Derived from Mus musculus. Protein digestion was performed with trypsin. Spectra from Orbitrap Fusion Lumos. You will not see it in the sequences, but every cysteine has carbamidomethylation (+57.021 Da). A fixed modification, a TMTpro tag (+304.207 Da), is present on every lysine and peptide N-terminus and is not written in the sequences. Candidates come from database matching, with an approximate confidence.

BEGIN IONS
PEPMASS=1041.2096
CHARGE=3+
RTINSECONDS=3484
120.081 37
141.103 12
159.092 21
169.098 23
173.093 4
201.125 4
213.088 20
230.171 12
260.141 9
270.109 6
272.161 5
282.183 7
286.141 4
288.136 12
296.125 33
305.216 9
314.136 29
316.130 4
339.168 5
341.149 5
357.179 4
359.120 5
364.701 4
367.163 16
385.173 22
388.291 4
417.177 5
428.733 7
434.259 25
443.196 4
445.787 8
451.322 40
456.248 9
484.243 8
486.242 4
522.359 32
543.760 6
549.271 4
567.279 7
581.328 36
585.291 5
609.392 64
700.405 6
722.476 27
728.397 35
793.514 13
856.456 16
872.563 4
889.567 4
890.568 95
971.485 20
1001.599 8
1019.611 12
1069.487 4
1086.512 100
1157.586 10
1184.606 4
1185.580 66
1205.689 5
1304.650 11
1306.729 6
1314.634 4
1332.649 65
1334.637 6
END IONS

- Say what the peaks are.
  [(120.081, "imm(F)"), (141.103, "internal-PA-CO"), (159.092, "imm(W)"), (169.098, "internal-PA"), (173.093, "internal-TA"), (201.125, "internal-VT"), (213.088, "internal-PD"), (260.141, "internal-TW-CO"), (272.161, "internal-TAV"), (282.183, "internal-PAL"), (288.136, "internal-TW"), (296.125, "internal-PDT-H2O"), (305.216, "cleaved tag"), (314.136, "internal-PDT"), (316.130, "internal-WE"), (359.120, "internal-QDD"), (385.173, "internal-PDTA"), (417.177, "internal-TWE"), (434.259, "b1"), (445.787, "y6^2"), (451.322, "y1"), (484.243, "internal-PDTAV"), (522.359, "y2"), (581.328, "b2"), (585.291, "internal-PDTAVT"), (609.392, "y3"), (700.405, "a3"), (722.476, "y4"), (728.397, "b3"), (793.514, "y5"), (856.456, "b4"), (872.563, "y6-H2O"), (890.568, "y6"), (971.485, "b5"), (1001.599, "y7-H2O"), (1019.611, "y7"), (1069.487, "b6-NH3"), (1086.512, "b6"), (1157.586, "a7"), (1185.580, "b7"), (1205.689, "y8"), (1304.650, "a8"), (1306.729, "y9"), (1314.634, "b8-H2O"), (1332.649, "b8")]

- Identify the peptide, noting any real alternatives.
  EFFQDDVFPDTAVTWEPALSAK
Certainty: very strong, 99%
Competing matches: -

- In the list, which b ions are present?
  b1, b2, b3, b4, b5, b6, b7 and b8.

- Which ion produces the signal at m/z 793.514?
  m/z 793.514 is assigned as y5, that is, the last 5 residues (ALSAK), charge 1+.

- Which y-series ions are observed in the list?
  y1, y2, y3, y4, y5, y6, y7, y8 and y9.

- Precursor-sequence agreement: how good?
  The mass error is +4.1 ppm, as the calculated m/z is 1041.2053.